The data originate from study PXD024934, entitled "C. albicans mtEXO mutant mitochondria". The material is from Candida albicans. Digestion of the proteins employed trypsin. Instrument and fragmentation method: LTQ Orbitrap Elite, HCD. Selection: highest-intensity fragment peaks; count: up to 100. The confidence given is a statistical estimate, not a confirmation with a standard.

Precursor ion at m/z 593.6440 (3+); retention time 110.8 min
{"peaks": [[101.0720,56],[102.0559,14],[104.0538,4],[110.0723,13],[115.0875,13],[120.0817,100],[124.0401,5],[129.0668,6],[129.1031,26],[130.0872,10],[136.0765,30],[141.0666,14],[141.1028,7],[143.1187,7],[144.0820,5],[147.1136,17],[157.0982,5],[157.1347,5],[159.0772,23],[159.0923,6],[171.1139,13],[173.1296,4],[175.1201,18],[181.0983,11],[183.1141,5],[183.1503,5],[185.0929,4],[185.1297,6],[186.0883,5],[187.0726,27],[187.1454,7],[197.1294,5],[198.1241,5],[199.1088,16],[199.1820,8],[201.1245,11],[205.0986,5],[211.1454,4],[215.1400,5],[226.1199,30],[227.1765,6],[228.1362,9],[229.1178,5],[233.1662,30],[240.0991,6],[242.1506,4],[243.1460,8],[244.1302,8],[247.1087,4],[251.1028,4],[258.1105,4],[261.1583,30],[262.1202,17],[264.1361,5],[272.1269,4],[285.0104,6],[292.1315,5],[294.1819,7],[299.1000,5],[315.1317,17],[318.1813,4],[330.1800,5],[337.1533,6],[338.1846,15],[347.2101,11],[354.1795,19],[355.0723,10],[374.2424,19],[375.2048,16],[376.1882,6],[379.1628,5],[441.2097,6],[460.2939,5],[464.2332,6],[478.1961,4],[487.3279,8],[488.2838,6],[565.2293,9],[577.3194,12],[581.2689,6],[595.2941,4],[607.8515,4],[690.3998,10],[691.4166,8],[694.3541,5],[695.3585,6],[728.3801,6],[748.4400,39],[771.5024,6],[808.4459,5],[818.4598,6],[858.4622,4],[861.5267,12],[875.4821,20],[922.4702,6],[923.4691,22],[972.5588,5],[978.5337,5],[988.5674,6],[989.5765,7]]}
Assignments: [(147.1136, "y1 +K"), (261.1583, "y2 +N"), (374.2424, "y3 +L"), (487.3279, "y4 +I"), (691.4166, "y6 +GF"), (748.4400, "y7 +G"), (861.5267, "y8 +I"), (989.5765, "y9 +Q"), (607.8515, "y11++ +PQ"), (187.0726, "b2 +GE"), (315.1317, "b3 +Q"), (478.1961, "b4 +Y"), (565.2293, "b5 +S"), (129.1031, "y1-H2O"), (130.0872, "y1-NH3"), (243.1460, "y2-H2O"), (244.1302, "y2-NH3"), (972.5588, "y9-NH3"), (159.0772, "a2"), (228.1362, "IGG internal"), (262.1202, "GGF internal"), (318.1813, "GFI internal"), (354.1795, "PQQ internal"), (375.2048, "IGGF internal"), (379.1628, "QYS internal"), (441.2097, "SPQQ internal"), (101.0720, "imm Q"), (102.0559, "imm E"), (120.0817, "imm F"), (136.0765, "imm Y")]
Assignment: GEQYSPQQIGGFILNK
Confidence: confident
Elemental formula: C80H123N21O25
Error: +5.8 ppm
Matched intensity: 50%
Cleavages seen: 12 of 15
From protein: Heat shock protein SSC1, mitochondrial (SSC1, P83784)
Residues: 136-151
Taxon: Candida albicans
Observed mass: 1777.910 Da